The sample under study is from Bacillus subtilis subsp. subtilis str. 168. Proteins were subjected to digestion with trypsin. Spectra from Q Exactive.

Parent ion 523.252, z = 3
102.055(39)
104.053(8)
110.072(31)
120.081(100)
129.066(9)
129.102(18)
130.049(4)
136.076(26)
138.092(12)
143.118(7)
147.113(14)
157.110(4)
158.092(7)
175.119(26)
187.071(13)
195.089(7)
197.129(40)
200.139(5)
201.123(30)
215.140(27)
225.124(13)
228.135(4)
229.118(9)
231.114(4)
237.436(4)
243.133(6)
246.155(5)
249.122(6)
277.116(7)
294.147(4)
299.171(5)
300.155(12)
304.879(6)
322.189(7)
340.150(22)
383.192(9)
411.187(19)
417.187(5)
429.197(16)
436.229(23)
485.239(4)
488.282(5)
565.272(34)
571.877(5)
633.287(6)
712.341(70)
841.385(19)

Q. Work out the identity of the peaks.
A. 102.06 is a(1), 120.08 is imm F, 157.11 is y(1)-H2O, 158.09 is y(1)-NH3, 175.12 is y(1), 187.07 is int. DA, 200.14 is int. LN-CO, 201.12 is int. ID-CO, 215.14 is a(2), 225.12 is b(2)-H2O, 228.14 is int. LN, 229.12 is int. ID, 243.13 is b(2), 249.12 is int. EF-CO, 277.12 is int. EF, 299.17 is int. ALN, 300.16 is int. IDA, 322.19 is y(2), 340.15 is b(3)-H2O, 411.19 is b(4)-H2O, 429.20 is b(4), 436.23 is y(3), 565.27 is y(4), 712.34 is y(5), 841.39 is y(6)

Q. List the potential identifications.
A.
1. EIDALNAEFENFR	0.99